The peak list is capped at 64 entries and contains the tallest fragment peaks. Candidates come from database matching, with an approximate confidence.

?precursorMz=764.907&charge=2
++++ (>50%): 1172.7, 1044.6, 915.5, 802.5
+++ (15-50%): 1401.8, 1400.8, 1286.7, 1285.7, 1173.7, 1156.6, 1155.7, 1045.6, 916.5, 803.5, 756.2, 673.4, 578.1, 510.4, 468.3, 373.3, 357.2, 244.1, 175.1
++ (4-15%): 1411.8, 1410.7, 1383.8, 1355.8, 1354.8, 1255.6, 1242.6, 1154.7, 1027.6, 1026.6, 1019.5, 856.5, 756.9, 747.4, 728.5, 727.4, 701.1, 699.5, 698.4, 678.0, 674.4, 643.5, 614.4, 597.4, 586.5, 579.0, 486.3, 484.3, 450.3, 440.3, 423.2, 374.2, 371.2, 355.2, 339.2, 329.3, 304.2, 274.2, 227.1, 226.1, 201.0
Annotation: [(175.1, "y1"), (226.1, "b2-H2O"), (244.1, "b2"), (274.2, "y2"), (329.3, "a3"), (339.2, "b3-H2O"), (357.2, "b3"), (373.3, "y3"), (468.3, "b4-NH3"), (510.4, "y4"), (597.4, "b5-NH3"), (614.4, "b5"), (643.5, "y10++"), (673.4, "y5"), (674.4, "y5 iso1"), (678.0, "b11++"), (699.5, "a6"), (701.1, "y11++"), (727.4, "b6"), (756.2, "parent-H2O++"), (802.5, "y6"), (803.5, "y6 iso1"), (856.5, "b7"), (915.5, "y7"), (916.5, "y7 iso1"), (1019.5, "b8"), (1026.6, "y8-H2O"), (1044.6, "y8"), (1045.6, "y8 iso1"), (1154.7, "y9-H2O"), (1155.7, "y9-NH3"), (1156.6, "b9"), (1172.7, "y9"), (1173.7, "y9 iso1"), (1255.6, "b10"), (1285.7, "y10"), (1286.7, "y10 iso1"), (1354.8, "b11"), (1355.8, "b11 iso1"), (1383.8, "y11-NH3"), (1400.8, "y11"), (1401.8, "y11 iso1")]
Candidates, best first:
#1 KDIQEIEYHVVR, 99%
Mods: none; Chemical formula: C68H109N19O21; Theoretical neutral mass: 1527.8045 Da; Matched intensity: 85%; Bonds covered: 11 of 11; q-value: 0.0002; Measured neutral mass: 1527.799 Da; Stretches of unproven order: none

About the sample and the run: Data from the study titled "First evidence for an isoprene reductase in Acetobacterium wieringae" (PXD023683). Conditions of this sample: organism: enrichment culture (Acetobacterium wieringae and Comamonas sp.); material: cells; medium: H2/bicarbonate minimal medium; treatment: no isoprene; time: 10 days. The enzyme used for digestion was trypsin. Measured on Orbitrap Fusion Lumos (HCD). Fragments were measured at unit resolution, so match them within 0.5 m/z.